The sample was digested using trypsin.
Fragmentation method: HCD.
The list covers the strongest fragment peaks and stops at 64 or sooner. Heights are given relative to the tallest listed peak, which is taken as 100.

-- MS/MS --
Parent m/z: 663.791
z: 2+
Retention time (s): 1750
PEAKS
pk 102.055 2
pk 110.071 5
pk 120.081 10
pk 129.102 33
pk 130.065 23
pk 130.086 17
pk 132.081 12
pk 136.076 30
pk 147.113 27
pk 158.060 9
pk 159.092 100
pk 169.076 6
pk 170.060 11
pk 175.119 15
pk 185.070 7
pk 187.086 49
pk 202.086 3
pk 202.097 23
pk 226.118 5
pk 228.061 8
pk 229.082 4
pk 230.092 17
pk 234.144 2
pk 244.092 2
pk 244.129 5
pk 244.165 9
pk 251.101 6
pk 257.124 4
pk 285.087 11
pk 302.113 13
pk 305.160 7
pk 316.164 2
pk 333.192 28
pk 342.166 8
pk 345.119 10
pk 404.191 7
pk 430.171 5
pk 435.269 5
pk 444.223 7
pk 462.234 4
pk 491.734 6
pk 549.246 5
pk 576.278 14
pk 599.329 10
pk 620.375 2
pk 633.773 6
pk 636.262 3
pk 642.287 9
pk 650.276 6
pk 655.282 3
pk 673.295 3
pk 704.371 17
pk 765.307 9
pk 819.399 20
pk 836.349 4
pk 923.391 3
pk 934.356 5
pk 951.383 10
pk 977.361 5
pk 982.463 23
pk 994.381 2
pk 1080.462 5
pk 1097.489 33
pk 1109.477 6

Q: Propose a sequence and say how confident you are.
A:
- (+43.01)-WDYDKNEWK (prob. 85%)

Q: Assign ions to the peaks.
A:
147.11 y1
333.19 y2
462.23 y3
576.28 y4
704.37 y5
819.40 y6
982.46 y7
491.73 y7^2
1097.49 y8
549.25 y8^2
230.09 b1
345.12 b2
994.38 b7
129.10 y1-18
130.09 y1-17
316.16 y2-17
444.22 y3-18
1080.46 y8-17
977.36 b7-17
202.10 a1
655.28 precursor-17^2
244.09 int(NE)
244.13 int(DK)
430.17 int(NEW)
102.06 imm. E
136.08 imm. Y
159.09 imm. W

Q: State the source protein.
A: Cytochrome c oxidase subunit 4 isoform 1, mitochondrial (Cox4i1, P19783), residues 160 to 168.

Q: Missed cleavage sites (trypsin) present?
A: The missed-cleavage count is 1, with no cut after K5.

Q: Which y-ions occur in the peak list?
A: y1, y2, y3, y4, y5, y6, y7 and y8.